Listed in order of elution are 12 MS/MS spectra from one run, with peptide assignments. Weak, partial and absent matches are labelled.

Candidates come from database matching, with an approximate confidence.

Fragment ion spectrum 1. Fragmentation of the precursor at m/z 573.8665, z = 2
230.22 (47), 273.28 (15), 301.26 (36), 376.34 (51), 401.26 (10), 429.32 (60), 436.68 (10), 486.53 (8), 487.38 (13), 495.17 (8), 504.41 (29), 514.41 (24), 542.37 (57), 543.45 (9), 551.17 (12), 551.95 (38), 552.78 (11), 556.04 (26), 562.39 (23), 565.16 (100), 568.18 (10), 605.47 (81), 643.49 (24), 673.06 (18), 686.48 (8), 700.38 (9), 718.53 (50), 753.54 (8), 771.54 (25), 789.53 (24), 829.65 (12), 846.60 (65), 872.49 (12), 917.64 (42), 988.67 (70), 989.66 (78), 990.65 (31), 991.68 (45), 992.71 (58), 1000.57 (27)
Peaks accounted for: y1 +K(+229.16) at 376.34, y3 +GA at 504.41, y5 +TL at 718.53, y6 +A at 789.53, b2 +(+229.16)-QA at 429.32, b4 +TL at 643.49, b5 +G at 700.38, b6 +A at 771.54, y3-NH3 at 487.38, b6-H2O at 753.54, a2 at 401.26, parent-H2O(2+) at 565.16
Possible identities:
#1 (+229.16)-QATLGAK(+229.16), tentative, 40%

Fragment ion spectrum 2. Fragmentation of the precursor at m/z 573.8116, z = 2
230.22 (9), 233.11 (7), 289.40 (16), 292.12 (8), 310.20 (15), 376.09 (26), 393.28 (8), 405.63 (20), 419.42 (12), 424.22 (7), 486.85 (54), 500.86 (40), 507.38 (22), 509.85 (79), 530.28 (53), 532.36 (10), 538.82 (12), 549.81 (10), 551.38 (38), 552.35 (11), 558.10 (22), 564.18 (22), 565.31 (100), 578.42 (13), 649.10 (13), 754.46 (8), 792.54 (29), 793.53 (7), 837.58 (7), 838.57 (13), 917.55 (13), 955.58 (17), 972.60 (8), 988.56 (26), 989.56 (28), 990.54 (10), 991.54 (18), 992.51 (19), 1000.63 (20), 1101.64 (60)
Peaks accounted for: none made
Possible identities: no confident match

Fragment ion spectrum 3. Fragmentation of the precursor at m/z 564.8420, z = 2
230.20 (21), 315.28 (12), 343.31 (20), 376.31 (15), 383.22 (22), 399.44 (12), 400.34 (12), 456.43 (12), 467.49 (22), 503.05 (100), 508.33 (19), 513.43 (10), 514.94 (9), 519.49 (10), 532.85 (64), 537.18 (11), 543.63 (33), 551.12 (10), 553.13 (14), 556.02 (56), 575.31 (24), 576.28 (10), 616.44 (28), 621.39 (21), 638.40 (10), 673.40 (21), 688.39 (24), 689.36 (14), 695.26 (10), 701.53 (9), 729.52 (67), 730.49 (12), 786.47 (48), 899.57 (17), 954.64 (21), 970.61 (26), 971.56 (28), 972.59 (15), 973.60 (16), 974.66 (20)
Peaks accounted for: y3 +PQR at 400.34, y4 +L at 513.43, y5 +C(+57.02) at 673.40, y6 +L at 786.47, b1 +(+229.16)-I at 343.31, b2 +L at 456.43, b3 +C(+57.02) at 616.44, b4 +L at 729.52, b6 +PQ at 954.64, y3-NH3 at 383.22, a1 at 315.28, a4 at 701.53, parent-H2O(2+) at 556.02, b4 13C at 730.49
Possible identities:
#1 (+229.16)-ILC(+57.02)LPQR, leaning, 80%

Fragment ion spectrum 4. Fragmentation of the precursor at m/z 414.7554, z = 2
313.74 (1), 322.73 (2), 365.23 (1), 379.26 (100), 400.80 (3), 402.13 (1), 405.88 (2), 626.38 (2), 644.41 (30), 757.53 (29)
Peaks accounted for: none made
Possible identities: unidentified

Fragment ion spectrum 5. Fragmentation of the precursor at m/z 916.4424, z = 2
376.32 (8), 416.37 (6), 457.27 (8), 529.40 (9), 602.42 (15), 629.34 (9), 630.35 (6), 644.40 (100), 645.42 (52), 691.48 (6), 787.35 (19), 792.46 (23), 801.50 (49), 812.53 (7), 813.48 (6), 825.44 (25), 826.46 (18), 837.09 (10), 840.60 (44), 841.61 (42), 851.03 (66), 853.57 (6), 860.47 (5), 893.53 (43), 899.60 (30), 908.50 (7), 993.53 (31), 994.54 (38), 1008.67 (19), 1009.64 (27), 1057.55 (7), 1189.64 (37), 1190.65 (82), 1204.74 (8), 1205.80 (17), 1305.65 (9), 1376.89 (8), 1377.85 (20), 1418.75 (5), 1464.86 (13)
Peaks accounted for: none made
Possible identities: not identified

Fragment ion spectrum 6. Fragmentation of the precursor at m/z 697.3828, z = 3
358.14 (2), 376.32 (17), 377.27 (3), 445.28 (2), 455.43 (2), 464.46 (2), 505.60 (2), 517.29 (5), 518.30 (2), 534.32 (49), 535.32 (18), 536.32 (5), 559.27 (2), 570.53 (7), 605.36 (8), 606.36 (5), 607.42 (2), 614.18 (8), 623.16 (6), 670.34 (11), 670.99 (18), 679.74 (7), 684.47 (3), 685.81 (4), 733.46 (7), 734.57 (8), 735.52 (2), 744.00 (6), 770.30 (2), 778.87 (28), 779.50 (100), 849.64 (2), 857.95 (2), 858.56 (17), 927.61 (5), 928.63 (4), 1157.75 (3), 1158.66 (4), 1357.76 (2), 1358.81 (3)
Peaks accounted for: none made
Possible identities: no peptide assigned

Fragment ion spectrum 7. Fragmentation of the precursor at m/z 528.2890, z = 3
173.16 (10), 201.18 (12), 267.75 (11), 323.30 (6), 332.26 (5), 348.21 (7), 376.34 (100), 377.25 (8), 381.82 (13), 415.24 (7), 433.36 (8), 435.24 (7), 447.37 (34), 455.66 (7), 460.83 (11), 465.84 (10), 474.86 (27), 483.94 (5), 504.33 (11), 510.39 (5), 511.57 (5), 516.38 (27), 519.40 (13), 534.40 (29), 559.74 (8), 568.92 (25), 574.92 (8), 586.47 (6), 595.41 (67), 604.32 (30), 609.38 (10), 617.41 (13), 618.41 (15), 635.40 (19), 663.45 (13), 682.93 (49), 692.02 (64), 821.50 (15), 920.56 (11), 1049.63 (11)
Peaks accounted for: y1 +K(+229.16) at 376.34, y2 +A at 447.37, y3 +S at 534.40, y3(2+) at 267.75, y6 +MVR at 920.56, y6(2+) at 460.83, b6 at 663.45, b6(2+) at 332.26, b9 +MVR at 1049.63, b10(2+) +S at 568.92, b11(2+) +A at 604.32, b6-H2O(2+) at 323.30, b10-H2O(2+) at 559.74, b11-H2O(2+) at 595.41, a4 at 433.36, y3-H2O or b9-H2O(2+) at 516.38, y1 13C at 377.25
Possible identities:
#1 (+42.01)-M(+15.99)IASTTMVRSAK(+229.16), tentative, 45%

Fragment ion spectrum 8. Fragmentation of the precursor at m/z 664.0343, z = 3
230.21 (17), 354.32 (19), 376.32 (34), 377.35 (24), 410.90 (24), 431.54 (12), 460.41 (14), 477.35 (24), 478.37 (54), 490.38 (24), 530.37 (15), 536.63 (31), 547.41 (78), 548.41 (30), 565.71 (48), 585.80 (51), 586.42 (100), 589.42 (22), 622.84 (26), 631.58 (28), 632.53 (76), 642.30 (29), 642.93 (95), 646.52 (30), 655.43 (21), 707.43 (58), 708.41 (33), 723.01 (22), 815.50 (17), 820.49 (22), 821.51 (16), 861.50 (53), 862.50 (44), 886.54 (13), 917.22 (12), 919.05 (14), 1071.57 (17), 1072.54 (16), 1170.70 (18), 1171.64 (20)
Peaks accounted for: none made
Possible identities: unidentified

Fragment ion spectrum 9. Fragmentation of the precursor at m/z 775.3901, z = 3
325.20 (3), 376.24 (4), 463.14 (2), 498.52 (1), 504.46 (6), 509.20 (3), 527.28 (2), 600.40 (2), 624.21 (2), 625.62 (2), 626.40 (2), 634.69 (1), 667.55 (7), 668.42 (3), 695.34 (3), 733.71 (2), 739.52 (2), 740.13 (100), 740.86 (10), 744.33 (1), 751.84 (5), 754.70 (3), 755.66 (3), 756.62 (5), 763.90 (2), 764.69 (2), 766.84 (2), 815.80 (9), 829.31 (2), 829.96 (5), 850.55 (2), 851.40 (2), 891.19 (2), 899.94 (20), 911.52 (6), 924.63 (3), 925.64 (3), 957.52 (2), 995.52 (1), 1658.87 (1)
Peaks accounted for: none made
Possible identities: unknown

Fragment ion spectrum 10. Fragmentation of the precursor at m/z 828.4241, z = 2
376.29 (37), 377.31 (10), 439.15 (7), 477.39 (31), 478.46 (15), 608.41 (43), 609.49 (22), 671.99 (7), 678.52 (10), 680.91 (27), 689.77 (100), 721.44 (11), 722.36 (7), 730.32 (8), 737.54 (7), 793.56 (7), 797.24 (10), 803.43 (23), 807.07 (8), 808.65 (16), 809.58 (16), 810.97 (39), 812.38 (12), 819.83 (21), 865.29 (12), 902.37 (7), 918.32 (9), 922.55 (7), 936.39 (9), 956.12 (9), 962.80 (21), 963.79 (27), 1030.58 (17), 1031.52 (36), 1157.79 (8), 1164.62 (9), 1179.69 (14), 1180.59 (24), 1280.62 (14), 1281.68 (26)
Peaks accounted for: none made
Possible identities: no peptide assigned

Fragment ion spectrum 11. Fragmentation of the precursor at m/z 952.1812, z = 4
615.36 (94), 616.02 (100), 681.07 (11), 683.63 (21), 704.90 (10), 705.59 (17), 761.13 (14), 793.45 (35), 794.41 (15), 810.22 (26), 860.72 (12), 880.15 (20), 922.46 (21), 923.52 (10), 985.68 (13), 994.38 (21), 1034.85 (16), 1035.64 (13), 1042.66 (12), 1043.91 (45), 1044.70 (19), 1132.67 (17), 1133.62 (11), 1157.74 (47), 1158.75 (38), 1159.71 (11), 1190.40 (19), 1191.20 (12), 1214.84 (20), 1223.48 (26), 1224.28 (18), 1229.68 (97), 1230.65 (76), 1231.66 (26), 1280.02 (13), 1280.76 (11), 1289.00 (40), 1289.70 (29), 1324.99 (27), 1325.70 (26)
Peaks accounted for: none made
Possible identities: not identified

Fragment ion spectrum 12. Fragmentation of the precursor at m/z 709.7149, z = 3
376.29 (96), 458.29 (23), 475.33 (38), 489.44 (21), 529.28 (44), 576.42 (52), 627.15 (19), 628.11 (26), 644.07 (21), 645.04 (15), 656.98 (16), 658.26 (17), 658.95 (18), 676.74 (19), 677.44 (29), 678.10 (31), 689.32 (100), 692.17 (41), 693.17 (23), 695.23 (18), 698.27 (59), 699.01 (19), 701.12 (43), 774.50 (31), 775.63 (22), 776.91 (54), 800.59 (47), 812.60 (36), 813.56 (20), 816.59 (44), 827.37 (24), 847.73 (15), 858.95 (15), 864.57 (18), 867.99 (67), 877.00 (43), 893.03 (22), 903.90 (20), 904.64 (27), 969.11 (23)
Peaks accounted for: none made
Possible identities: no confident match

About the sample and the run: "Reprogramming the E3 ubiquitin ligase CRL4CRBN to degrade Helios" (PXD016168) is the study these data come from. Sampled organism(s): Homo sapiens. Sample conditions: run type: fraction series; strain: Jurkat; material: cells; health: T-cell acute lymphoblastic leukemia cell line; time: 4 hours; tmt channels: vehicle (DMSO) x3, ALV1 1 µM, ALV2 1 µM; fraction: 11. Protein cleavage by trypsin. Spectra were recorded on Orbitrap Fusion Lumos using CID fragmentation. Expect fragment mass errors of up to 0.5 m/z.